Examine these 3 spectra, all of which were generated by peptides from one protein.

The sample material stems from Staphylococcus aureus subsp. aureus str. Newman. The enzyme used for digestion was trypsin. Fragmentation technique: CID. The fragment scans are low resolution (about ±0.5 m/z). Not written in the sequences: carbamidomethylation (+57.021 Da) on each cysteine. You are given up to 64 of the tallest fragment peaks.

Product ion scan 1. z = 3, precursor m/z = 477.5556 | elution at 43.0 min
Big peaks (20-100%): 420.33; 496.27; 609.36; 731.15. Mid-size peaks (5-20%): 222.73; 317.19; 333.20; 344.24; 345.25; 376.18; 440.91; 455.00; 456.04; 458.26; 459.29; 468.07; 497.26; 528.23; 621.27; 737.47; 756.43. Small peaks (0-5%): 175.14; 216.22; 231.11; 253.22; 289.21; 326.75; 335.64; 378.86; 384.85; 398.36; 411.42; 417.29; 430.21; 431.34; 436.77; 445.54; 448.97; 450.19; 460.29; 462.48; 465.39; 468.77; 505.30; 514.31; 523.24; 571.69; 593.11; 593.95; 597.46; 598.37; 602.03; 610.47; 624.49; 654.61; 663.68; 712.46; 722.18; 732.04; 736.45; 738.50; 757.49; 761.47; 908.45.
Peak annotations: 175.14 y1; 289.21 y3; 376.18 y4; 523.24 y5; 468.07 y8^2; 398.36 b3; 761.47 b6; 908.45 b7; 455.00 b7^2; 528.23 b8^2; 505.30 y5-18
Hits:
1. YPHVTYFM(ox)SGGR, 99%

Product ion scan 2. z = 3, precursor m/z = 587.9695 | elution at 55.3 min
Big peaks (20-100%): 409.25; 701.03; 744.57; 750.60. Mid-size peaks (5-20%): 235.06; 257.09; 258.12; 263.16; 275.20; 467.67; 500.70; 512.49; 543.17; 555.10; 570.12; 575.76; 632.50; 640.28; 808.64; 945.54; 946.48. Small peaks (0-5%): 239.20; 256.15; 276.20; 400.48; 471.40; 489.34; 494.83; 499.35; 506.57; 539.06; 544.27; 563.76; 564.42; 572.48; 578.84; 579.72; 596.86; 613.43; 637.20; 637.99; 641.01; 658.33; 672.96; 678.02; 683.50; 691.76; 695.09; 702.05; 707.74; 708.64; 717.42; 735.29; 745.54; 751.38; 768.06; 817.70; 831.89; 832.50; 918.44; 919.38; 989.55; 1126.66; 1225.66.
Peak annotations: 275.20 y2; 489.34 y4; 409.25 y7^2; 632.50 y11^2; 701.03 y12^2; 750.60 y13^2; 500.70 y13^3; 831.89 y14^2; 555.10 y14^3; 263.16 b2; 499.35 b4; 717.42 b6; 945.54 b8; 637.20 b11^2; 744.57 b13^2; 808.64 b14^2; 257.09 y2-18; 258.12 y2-17; 235.06 a2; 946.48 b8 iso1
Hits:
1. VYVHAFLDGRDVDQK, 99%

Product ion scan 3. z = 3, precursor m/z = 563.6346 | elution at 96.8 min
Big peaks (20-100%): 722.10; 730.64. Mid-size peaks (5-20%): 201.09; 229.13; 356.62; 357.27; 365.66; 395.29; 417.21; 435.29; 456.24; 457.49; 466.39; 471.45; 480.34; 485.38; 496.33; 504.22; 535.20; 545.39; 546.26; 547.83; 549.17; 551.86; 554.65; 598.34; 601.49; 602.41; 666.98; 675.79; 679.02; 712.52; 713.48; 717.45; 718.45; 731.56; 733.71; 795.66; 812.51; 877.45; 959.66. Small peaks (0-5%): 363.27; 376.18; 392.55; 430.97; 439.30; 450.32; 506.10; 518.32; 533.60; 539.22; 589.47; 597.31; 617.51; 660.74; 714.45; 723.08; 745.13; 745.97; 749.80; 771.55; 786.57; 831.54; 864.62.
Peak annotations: 395.29 y3; 496.33 y4; 365.66 y6^2; 877.45 y7; 617.51 y10^2; 666.98 y11^2; 795.66 y13^2; 229.13 b2; 357.27 b3; 456.24 b4; 812.51 b7; 959.66 b8; 480.34 b8^2; 201.09 a2; 730.64 y12^2 or y6
Hits:
1. VEQVKDLFYATFTK, 99%

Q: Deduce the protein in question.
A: 2,3-bisphosphoglycerate-independent phosphoglycerate mutase (gpmI, P64269).

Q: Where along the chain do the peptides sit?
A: VYVHAFLDGRDVDQK (144-158), VEQVKDLFYATFTK (278-291), YPHVTYFMSGGR (331-342).

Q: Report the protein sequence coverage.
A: 41 of 505 residues (8%).